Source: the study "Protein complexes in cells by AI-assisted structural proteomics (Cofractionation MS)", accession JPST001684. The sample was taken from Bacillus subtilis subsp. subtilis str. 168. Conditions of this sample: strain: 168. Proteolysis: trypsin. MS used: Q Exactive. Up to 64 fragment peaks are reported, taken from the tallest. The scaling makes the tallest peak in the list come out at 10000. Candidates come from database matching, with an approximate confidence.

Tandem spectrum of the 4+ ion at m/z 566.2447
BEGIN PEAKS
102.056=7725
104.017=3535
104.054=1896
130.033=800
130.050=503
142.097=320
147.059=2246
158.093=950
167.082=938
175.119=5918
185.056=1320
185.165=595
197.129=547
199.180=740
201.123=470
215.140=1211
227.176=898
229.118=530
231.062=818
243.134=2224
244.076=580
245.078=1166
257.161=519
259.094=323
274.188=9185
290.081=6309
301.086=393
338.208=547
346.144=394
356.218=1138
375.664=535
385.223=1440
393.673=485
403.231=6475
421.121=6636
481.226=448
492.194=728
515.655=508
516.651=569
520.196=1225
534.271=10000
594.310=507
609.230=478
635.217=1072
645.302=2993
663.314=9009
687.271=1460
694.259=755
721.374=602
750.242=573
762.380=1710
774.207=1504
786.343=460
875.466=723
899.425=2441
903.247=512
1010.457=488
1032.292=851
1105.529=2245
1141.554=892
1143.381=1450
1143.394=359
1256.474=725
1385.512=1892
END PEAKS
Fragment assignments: y1 at 175.119, y2 at 274.188, y3 at 403.231, y4 at 534.271, y5 at 663.314, y6 at 762.380, y7 at 875.466, y9 at 1141.554, b2 at 290.081, b3 at 421.121, b4 at 520.196, b5 at 635.217, b6 at 750.242, y1-NH3 at 158.093, y2-NH3 at 257.161, y3-H2O at 385.223, y5-H2O at 645.302, y8-H2O at 1010.457, a1 at 147.059, a4 at 492.194, int LL-CO at 199.180, int VE-CO at 201.123, int EL-CO at 215.140, int LL at 227.176, int VE at 229.118, int DD at 231.062, int EL at 243.134, int DE at 245.078, int EE at 259.094, int ELL-H2O at 338.208, int DMV at 346.144, int ELL at 356.218, immonium E at 102.056, immonium M at 104.054
Peptide candidates:
1. C(+71.04)DMVDDEELLELVEMEVR + an aluminium ion in place of three protons (+23.958 Da) (site open) - 0.40
Precursor neutral mass: 2260.950 Da